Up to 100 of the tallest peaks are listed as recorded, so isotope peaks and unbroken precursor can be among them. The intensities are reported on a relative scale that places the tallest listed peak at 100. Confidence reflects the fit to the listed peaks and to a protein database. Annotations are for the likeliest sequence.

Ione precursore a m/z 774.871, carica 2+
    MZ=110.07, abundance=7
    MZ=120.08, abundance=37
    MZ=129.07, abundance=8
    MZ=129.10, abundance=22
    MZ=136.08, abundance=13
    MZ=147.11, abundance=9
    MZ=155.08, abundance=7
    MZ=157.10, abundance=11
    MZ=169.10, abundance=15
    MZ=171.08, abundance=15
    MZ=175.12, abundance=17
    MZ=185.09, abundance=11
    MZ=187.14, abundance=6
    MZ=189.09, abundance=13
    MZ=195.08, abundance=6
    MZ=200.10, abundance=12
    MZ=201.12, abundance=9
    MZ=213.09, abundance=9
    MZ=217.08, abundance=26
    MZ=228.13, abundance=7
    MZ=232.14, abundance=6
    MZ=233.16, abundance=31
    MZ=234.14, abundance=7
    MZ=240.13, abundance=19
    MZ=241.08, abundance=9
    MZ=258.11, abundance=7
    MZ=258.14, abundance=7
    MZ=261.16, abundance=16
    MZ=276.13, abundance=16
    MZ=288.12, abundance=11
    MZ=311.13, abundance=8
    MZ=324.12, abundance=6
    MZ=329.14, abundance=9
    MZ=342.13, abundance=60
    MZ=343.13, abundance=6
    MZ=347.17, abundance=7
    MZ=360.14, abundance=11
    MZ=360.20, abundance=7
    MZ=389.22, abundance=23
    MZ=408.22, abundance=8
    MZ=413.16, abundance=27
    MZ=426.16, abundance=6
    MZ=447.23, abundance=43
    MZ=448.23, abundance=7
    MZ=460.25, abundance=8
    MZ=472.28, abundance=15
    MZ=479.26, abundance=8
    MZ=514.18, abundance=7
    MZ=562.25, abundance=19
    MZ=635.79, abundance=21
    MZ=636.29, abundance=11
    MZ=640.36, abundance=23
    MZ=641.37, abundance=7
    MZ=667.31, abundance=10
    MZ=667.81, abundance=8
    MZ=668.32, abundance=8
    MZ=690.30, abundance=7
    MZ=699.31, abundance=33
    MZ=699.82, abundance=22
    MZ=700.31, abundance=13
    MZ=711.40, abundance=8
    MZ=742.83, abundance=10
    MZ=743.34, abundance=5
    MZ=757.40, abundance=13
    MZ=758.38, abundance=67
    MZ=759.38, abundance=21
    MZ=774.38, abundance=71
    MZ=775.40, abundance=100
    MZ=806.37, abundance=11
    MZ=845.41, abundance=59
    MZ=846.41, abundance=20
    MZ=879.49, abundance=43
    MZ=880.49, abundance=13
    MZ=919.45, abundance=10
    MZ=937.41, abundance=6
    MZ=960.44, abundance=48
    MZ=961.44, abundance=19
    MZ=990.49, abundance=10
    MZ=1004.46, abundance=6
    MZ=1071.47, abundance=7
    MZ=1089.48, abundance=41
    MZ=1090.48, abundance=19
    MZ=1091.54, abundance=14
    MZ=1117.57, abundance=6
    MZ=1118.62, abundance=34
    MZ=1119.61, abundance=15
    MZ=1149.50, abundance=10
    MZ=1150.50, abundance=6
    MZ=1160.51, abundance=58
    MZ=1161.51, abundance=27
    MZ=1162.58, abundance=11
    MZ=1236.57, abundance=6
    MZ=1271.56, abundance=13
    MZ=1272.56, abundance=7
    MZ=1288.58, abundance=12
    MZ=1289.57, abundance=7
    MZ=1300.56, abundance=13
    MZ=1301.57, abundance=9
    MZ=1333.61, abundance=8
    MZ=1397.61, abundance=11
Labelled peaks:
175.12 y1+ +R
232.14 y2+ +G
360.20 y3+ +Q
447.23 y4+ +S
562.25 y5+ +D
758.38 y7+ +PV
845.41 y8+ +S
960.44 y9+ +D
1089.48 y10+ +E
1160.51 y11+ +A
1288.58 y12+ +Q
261.16 b2+ +LF
389.22 b3+ +Q
460.25 b4+ +A
1071.47 y10-H2O+
635.79 y12-H2O++
1300.56 b12-NH3+
233.16 a2+
157.10 internal SP-CO
185.09 internal SP
200.10 internal QA
276.13 internal FQ
311.13 internal QAE-H2O
329.14 internal QAE
347.17 internal FQA
120.08 F immonium
448.23 y4+ iso1
636.29 y12-H2O++ iso1
759.38 y7+ iso1
846.41 y8+ iso1
961.44 y9+ iso1
1090.48 y10+ iso1
1161.51 y11+ iso1
Assignment: LFQAEDSPVDSQGR, confident, 99%
PTMs: none; Molecular formula: C65H101N19O25; Backbone bonds with an ion: 11 of 13; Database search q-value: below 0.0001; From protein: Importin-13 (Ipo13, Q8K0C1); Protein's organism: Mus musculus

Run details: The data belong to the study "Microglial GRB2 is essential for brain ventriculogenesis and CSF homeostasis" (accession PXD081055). The specimen is from Mus musculus. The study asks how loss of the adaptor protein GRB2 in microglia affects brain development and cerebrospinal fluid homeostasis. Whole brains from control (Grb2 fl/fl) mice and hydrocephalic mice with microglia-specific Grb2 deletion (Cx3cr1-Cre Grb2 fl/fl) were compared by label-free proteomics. Recorded for this sample: material: whole brain; genotype: wild type (Grb2 fl/fl control). The enzyme used for digestion was trypsin. Instrument: Q Exactive Plus (fragmentation by HCD).